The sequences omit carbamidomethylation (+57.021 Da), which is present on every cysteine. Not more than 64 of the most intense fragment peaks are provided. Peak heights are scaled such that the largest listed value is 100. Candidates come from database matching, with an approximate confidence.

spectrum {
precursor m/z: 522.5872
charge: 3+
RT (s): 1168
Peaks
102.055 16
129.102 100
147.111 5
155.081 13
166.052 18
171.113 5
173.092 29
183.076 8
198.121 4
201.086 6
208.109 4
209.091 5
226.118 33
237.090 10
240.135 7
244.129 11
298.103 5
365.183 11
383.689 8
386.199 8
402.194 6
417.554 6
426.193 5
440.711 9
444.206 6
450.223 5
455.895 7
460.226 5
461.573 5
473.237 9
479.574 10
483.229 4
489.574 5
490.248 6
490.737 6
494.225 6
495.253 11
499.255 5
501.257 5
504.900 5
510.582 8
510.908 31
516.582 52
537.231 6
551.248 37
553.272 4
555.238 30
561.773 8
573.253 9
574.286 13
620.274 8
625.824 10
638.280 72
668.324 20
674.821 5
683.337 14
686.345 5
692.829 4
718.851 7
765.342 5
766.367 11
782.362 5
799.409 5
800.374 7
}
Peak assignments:
y1 +M[+15.9949] 166.052
y2 +A 237.090
y3 +K 365.183
y4 +E 494.225
y5 +G 551.248
y6 +S 638.280
y7 +K 766.367
y7++ 383.689
y8++ +N 440.711
y10++ +EI 561.773
y11++ +K 625.824
y12++ +D 683.337
y12+++ 455.895
y13++ +A 718.851
y13+++ 479.574
b2 +EA 201.086
b4 +DK 444.206
b5 +E 573.253
b7 +IN 800.374
y6-H2O 620.274
y12-NH3++ 674.821
b2-H2O 183.076
b3-H2O 298.103
b4-H2O 426.193
b5-H2O 555.238
b6-H2O 668.324
b7-H2O 782.362
b9-H2O++ 499.255
a1 102.055
a2 173.092
precursor-H2O+++ 516.582
internal DK 244.129
internal GEKA 386.199
internal KSGE 402.194
Call: EADKEINKSGEKAM[+15.9949] (confident)
Molecular formula: C63H108N18O26S | Calculated mass: 1564.7403 Da | Share of listed intensity explained: 59% | Protein: Protein PBDC1 (PBDC1, Q9BVG4) | Location: 220-233 | Taxon: Homo sapiens | Residues whose order the peaks leave open: none

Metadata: The sample was obtained from Homo sapiens. Fragmentation type: HCD.